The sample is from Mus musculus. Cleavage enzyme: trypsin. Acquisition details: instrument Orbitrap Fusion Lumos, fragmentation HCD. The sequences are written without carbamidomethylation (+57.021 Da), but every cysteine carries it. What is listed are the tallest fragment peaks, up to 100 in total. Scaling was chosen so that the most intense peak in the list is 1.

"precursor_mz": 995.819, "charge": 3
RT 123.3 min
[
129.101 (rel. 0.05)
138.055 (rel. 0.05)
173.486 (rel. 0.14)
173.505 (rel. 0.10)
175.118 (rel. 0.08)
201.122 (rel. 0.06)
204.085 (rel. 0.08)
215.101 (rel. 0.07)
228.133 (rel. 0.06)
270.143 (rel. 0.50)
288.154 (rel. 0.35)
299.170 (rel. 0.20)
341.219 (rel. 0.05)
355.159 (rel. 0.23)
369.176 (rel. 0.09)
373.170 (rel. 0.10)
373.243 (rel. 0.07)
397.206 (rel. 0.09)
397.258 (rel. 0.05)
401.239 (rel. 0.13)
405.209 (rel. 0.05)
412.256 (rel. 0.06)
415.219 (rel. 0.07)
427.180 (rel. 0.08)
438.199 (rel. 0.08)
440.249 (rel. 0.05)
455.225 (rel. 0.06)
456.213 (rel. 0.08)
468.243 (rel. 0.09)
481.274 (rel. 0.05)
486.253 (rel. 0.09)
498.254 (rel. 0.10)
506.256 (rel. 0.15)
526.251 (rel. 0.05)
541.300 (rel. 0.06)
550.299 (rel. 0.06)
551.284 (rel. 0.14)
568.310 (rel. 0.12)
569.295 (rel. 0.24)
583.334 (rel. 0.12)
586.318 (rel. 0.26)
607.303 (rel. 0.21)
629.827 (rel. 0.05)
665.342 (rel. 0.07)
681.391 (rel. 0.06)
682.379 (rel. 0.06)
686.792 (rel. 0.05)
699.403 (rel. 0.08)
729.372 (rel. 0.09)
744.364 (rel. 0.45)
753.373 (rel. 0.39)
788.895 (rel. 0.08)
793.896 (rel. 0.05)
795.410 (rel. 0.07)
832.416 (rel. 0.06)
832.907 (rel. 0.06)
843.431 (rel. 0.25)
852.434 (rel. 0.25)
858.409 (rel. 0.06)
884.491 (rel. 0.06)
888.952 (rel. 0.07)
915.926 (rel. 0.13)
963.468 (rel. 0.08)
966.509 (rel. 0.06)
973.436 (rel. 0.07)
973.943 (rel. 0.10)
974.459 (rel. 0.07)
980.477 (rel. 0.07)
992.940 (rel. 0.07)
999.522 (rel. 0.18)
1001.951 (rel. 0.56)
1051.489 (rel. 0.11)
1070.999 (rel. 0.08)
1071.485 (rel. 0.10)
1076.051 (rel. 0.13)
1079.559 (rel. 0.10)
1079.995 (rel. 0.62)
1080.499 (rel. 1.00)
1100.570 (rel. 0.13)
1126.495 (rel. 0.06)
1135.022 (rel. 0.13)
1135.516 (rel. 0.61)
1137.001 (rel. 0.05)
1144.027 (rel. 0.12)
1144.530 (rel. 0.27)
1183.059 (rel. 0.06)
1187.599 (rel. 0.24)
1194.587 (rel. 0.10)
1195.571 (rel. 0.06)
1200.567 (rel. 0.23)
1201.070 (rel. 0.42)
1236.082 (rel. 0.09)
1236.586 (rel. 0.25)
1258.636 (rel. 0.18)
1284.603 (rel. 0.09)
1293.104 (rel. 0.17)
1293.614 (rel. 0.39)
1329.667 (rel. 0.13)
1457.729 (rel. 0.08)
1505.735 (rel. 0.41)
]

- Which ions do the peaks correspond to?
    175.118 y1
  405.209 y3
  506.256 y4
  607.303 y5
  744.364 y6
  843.431 y7
  999.522 y9
  1100.570 y10
  1187.599 y11
  1258.636 y12
  629.827 y12(2+)
  1329.667 y13
  665.342 y13(2+)
  1457.729 y15
  729.372 y15(2+)
  793.896 y16(2+)
  858.409 y17(2+)
  915.926 y18(2+)
  973.436 y19(2+)
  1001.951 y20(2+)
  1051.489 y21(2+)
  1079.995 y22(2+)
  1144.027 y23(2+)
  1200.567 y24(2+)
  1236.082 y25(2+)
  1293.104 y26(2+)
  288.154 b3
  401.239 b4
  586.318 b6
  699.403 b7
  884.491 b9
  992.940 y20-H2O(2+)
  1070.999 y22-H2O(2+)
  1071.485 y22-NH3(2+)
  1135.022 y23-H2O(2+)
  1135.516 y23-NH3(2+)
  1284.603 y26-NH3(2+)
  270.143 b3-H2O
  498.254 b5-NH3
  568.310 b6-H2O
  569.295 b6-NH3
  681.391 b7-H2O
  682.379 b7-NH3
  373.243 a4
  201.122 internal-SL
  228.133 internal-IN
  299.170 internal-INA
  341.219 internal-LIN
  412.256 internal-LINA
  973.943 y19(2+) M+1
  1080.499 y22(2+) M+1
  1144.530 y23(2+) M+1
  1201.070 y24(2+) M+1
  1236.586 y25(2+) M+1
  1293.614 y26(2+) M+1

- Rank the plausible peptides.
  SSLINALQGVGDDEEGAAASTGVVHTTTER
Confidence: 99%
Could also be: none found
Probable co-eluting peptide: VDISAPDVDVQGPDWHLK, 2+, precursor 996.00. Ions: b2 215.101, y3 397.258, b4 415.219, b5 486.253, y4 583.334, y6 795.410, y7 852.434, y9 1079.559, y10 1194.587, y13 1505.735